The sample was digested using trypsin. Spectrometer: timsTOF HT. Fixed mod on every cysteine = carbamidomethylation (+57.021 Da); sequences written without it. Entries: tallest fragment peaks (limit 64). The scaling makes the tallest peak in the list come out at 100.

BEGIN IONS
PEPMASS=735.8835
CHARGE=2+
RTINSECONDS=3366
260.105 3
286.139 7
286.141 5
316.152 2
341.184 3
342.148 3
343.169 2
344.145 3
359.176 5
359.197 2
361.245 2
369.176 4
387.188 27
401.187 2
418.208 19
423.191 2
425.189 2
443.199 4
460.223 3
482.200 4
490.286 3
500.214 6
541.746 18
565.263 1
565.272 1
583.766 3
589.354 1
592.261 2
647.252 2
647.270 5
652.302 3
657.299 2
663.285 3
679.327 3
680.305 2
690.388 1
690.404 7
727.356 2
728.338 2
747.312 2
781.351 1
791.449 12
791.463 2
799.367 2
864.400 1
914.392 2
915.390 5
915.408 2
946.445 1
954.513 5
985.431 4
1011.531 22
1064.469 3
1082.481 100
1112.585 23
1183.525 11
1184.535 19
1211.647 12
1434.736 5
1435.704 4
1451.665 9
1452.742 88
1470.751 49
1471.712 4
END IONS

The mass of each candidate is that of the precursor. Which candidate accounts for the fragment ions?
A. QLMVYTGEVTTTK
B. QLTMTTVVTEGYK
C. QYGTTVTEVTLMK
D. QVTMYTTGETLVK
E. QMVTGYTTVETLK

E = QMVTGYTTVETLK. How many b and y ions match? 0 for A, 0 for B, 0 for C, 3 for D and 14 for E.

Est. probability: 99%
Ions assigned:
  361.25 y3
  490.29 y4
  589.35 y5
  690.40 y6
  791.45 y7
  954.51 y8
  1011.53 y9
  1112.59 y10
  1211.65 y11
  260.11 b2
  359.18 b3
  460.22 b4
  680.31 b6
  781.35 b7
  342.15 b3-NH3
  443.20 b4-NH3
  500.21 b5-NH3
  663.29 b6-NH3
  864.40 b8-H2O
  727.36 precursor-NH3++
  1470.75 precursor